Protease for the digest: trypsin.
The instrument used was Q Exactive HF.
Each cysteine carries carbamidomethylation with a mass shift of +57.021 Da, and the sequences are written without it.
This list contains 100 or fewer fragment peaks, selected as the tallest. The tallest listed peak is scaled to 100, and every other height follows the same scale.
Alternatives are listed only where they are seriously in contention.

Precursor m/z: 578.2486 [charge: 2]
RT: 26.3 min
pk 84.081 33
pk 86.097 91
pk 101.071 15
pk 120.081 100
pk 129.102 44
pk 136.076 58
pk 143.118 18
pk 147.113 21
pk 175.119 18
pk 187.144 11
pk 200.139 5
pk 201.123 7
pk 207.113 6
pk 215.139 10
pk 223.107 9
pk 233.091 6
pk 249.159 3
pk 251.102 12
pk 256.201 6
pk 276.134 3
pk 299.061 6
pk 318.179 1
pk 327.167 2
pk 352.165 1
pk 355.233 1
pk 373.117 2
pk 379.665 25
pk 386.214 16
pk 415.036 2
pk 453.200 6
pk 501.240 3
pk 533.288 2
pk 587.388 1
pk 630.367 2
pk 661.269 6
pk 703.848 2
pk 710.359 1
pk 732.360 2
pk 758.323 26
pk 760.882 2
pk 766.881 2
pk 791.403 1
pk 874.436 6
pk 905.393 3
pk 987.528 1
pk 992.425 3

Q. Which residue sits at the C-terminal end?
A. R = arginine.

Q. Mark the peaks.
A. [(175.119, "y(1) +R"), (386.214, "y(4) +GPG"), (501.240, "y(5) +D"), (661.269, "y(6) +C"), (758.323, "y(7) +P"), (379.665, "y(7)++"), (905.393, "y(8) +F"), (453.200, "y(8)++"), (992.425, "y(9) +S"), (251.102, "b(2) +YS"), (233.091, "b(2)-H2O"), (223.107, "a(2)"), (373.117, "int PCD"), (120.081, "immonium F"), (136.076, "immonium Y")]

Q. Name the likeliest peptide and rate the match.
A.
- YSFPCDGPGR, 0.99

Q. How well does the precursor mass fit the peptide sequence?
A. The deviation from the calculated m/z of 578.2480 is +1.0 ppm.